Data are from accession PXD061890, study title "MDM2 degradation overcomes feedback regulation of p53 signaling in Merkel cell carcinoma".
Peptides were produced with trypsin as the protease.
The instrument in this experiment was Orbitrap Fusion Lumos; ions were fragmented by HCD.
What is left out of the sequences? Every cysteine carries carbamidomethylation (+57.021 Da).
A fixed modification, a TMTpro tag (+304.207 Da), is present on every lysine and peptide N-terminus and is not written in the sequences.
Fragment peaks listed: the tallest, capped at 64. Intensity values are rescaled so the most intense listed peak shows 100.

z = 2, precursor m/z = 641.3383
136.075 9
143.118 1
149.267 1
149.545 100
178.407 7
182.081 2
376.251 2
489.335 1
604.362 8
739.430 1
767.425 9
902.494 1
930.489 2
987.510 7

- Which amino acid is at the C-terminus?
  Tyrosine (Y)

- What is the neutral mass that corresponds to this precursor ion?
  Applying (m/z − 1.00728) × 2 yields 1280.662 Da.

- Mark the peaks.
  182.081 (y1 +Y); 376.251 (b1 +A); 489.335 (b2 +L); 604.362 (b3 +D); 767.425 (b4 +Y); 930.489 (b5 +Y); 987.510 (b6 +G); 739.430 (a4); 902.494 (a5); 136.075 (imm Y)

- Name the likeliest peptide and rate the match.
  #1 ALDYYGLY [99%]

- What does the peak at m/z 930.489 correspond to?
  The m/z 930.489 peak is b5, meaning the first 5 residues (ALDYY), charge 1+.

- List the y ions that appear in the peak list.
  y1.